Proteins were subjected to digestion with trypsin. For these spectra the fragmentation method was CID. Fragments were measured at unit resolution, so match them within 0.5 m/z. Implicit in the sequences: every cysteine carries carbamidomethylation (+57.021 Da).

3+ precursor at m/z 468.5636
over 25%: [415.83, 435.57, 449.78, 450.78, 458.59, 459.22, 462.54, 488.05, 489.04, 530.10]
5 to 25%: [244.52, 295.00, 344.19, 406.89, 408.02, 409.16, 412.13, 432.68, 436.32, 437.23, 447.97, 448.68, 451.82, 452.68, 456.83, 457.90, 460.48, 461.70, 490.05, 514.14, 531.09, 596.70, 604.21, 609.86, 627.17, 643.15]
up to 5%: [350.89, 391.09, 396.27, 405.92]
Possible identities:
1) NKEDSAATVPTDR | probable
PTMs: none | Precursor error: +0.1 ppm | Matched intensity: 36% | Bond coverage: 3 of 12 | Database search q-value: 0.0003 | Stretches of unproven order: N1-S5, A6-V9, T11-R13
Annotated peaks: 344.19 [a3]; 391.09 [y3]; 415.83 [y8++]; 458.59 [b9++]; 462.54 [prec-H2O+++]; 488.05 [y4]; 489.04 [y4 isotope]